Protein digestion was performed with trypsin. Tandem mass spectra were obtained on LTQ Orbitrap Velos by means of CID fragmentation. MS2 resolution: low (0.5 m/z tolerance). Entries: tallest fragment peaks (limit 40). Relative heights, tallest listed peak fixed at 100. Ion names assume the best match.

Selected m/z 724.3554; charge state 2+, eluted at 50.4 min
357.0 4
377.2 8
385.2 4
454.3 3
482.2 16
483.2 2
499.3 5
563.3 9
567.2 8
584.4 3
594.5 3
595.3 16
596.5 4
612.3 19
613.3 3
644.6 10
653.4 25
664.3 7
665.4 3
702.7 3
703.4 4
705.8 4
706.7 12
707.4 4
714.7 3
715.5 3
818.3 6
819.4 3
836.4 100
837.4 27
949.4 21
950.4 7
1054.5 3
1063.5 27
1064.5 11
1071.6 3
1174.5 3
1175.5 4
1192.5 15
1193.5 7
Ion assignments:
377.2,y(3) +TEK
563.3,y(4) +W
664.3,y(5) +T
836.4,y(7) +N(+0.98)G
949.4,y(8) +L
1063.5,y(9) +N
1192.5,y(10) +E
653.4,y(11)(2+) +I
385.2,b(4)
499.3,b(5) +N
612.3,b(6) +L
1071.6,b(10)
703.4,y(6)-H2O
818.3,y(7)-H2O
1174.5,y(10)-H2O
1175.5,y(10)-NH3
644.6,y(11)-H2O(2+)
482.2,b(5)-NH3
595.3,b(6)-NH3
1054.5,b(10)-NH3
584.4,a(6)
483.2,b(5)-NH3+i
613.3,b(6)+i
665.4,y(5)+i
837.4,y(7)+i
950.4,y(8)+i
1064.5,y(9)+i
1193.5,y(10)+i
First choice: AAIENLN(+0.98)GTWTEK, probability 95%
Calculated mass: 1446.6991 Da | Precursor error: -2.0 ppm | Share of listed intensity explained: 87% | Bond coverage: 8 of 12 | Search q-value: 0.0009